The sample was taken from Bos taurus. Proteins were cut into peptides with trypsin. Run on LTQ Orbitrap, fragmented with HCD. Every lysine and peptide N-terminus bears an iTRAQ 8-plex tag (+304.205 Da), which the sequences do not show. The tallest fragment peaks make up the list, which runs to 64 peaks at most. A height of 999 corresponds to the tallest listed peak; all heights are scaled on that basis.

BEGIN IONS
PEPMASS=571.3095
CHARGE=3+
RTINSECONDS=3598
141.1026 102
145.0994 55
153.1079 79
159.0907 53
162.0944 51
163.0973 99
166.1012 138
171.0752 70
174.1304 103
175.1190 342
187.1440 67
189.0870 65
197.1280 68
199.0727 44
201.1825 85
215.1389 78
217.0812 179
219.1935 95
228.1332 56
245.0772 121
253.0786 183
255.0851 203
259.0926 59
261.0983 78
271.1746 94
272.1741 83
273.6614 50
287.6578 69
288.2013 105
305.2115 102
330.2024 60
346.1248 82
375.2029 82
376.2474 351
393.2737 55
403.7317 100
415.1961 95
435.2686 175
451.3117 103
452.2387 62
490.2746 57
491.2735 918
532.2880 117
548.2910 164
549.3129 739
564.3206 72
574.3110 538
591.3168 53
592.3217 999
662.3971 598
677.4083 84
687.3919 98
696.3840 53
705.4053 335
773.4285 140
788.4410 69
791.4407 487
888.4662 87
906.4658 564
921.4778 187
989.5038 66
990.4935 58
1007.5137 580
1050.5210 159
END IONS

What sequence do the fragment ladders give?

The neutral mass calculated from the precursor m/z 571.3095 and charge 3+ is 1710.907 Da.

y series read C-terminus first; origin at water plus a proton (19.018):
y1 175.1190: +156.1012 = R
y2 288.2013: +113.0823 = L/I
y3 435.2686: +147.0673 = F
y4 549.3129: +114.0443 = N
y5 662.3971: +113.0842 = L/I
y6 791.4407: +129.0436 = E
y7 906.4658: +115.0251 = D
y8 1007.5137: +101.0479 = T
Subtracting the last y ion from MH+: 704.40 = a stretch of undetermined residues

b ladder (N-terminus first), start = proton (1.007):
b1 376.2474: +375.2401 = A with the terminal +304.21
b2 491.2735: +115.0261 = D
b3 592.3217: +101.0482 = T
b4 705.4053: +113.0836 = L/I
b6 921.4778: +216.0725 = maybe D + T, or E + S; order not shown
b7 1050.5210: +129.0432 = E

Peptide: ADTLTDEINFLR | calculated mass: 1710.910 Da. The ladders do not distinguish L from I.

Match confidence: 99%
What each peak is: 175.1190 y1, 288.2013 y2, 435.2686 y3, 549.3129 y4, 662.3971 y5, 791.4407 y6, 906.4658 y7, 1007.5137 y8, 376.2474 b1, 491.2735 b2, 592.3217 b3, 705.4053 b4, 921.4778 b6, 1050.5210 b7, 271.1746 y2-NH3, 532.2880 y4-NH3, 773.4285 y6-H2O, 989.5038 y8-H2O, 990.4935 y8-NH3, 574.3110 b3-H2O, 687.3919 b4-H2O, 788.4410 b5-H2O, 564.3206 a3, 677.4083 a4, 187.1440 internal TL-CO, 189.0870 internal DT-CO, 197.1280 internal TL-H2O, 215.1389 internal TL, 217.0812 internal DT, 228.1332 internal IN, 245.0772 internal DE, 346.1248 internal TDE, 375.2029 internal INF, 305.2115 tag ion